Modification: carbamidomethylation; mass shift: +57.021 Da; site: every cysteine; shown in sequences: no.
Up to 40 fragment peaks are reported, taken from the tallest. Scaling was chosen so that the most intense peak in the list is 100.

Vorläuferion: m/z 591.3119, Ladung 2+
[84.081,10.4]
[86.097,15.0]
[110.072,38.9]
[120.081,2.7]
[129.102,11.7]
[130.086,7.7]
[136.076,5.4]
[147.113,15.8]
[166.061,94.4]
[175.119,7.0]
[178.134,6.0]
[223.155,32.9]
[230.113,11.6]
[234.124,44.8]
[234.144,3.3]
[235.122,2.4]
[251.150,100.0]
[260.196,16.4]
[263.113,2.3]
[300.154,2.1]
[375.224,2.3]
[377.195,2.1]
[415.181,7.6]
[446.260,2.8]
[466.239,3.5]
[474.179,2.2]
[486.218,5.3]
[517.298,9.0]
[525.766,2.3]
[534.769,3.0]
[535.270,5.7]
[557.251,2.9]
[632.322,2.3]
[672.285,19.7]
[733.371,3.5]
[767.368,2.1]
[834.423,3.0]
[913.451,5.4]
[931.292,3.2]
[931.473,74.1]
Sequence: IHPTTDAADLK (very high, 99%)
Modifications: none
Cleavages seen: 10 of 10
Fragment matches: 251.15 b2 | 931.47 y9 | 110.07 imm H | 223.16 a2 | 260.20 y2 | 147.11 y1 | 86.10 imm L/I | 129.10 y1-H2O | 84.08 imm K-NH3 | 517.30 y5 | 130.09 y1-NH3 | 415.18 int. PTTD | 486.22 int. PTTDA | 733.37 y7 | 466.24 y9 2+ | 834.42 y8 | 534.77 y10 2+ | 446.26 y4 | 525.77 y10-H2O 2+ | 375.22 y3 | 632.32 y6 | 300.15 int. PTT

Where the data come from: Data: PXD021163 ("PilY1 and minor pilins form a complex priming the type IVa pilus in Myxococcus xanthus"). The sample was sourced from Myxococcus xanthus DK 1622. Cells lysed in 2% SLS at 95 °C, reduced (TCEP), alkylated (iodoacetamide), acetone precipitated, trypsin digested, C18 desalted; nanoLC C18 120 min gradient on Q Exactive Plus, data-dependent MS/MS, label-free quantification (iBAQ). Sample details: strain: DK1622 derivative. Digestion protease: trypsin.